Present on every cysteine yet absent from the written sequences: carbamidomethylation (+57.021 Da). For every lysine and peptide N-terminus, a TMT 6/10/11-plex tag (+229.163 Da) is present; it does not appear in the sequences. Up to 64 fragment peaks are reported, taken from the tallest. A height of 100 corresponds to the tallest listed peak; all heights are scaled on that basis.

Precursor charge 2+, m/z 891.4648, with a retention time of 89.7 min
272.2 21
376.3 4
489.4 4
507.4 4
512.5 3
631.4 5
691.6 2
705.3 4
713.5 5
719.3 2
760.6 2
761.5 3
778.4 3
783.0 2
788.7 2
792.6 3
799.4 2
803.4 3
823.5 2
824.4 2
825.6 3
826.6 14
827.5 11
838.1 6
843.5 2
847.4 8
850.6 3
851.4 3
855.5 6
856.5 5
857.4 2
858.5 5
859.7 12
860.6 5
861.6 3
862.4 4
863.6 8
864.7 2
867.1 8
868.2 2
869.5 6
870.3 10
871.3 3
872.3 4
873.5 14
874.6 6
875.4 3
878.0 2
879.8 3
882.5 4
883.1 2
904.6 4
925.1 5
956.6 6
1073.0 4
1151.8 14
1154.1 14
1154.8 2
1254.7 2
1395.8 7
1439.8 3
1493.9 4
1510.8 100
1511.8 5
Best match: LNAGQIPLDEDDPR
Assignment confidence: 99%
Elemental formula: C73[13C]4H125N20[15N]O27 | Monoisotopic mass: 1780.9158 Da | Matched intensity: 48% | Bond coverage: 8 of 13 | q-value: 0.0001 | From protein: Serine/threonine-protein kinase SMG1 (SMG1, Q96Q15) | Residues: 1757-1770 | Precursor neutral mass: 1780.915 Da | Order not fixed by the main ion series: N2-A3, G4-Q5, L8-D9, E10-D11, P13-R14
Identified fragments: 272.2 y2 | 631.4 y5 | 713.5 b5 | 826.6 b6 | 859.7 y7 | 860.6 y7 isotope | 956.6 y8 | 1151.8 b9 | 1254.7 y11 | 1395.8 b11 | 1439.8 y13 | 1493.9 b12-NH3 | 1510.8 b12 | 1511.8 b12 isotope

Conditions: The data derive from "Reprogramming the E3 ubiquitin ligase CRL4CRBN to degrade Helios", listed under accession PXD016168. Source species: Homo sapiens. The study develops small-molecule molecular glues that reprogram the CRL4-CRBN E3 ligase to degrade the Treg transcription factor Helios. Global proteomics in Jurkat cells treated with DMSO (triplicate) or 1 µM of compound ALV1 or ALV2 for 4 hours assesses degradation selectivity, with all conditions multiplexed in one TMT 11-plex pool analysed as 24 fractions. Recorded for this sample: run type: fraction series; strain: Jurkat; material: cells; health: T-cell acute lymphoblastic leukemia cell line; time: 4 hours; tmt channels: vehicle (DMSO) x3, ALV1 1 µM, ALV2 1 µM; fraction: 12. Protease used: trypsin. Instrument and fragmentation method: Orbitrap Fusion Lumos, CID. Fragments were measured at unit resolution, so match them within 0.5 m/z.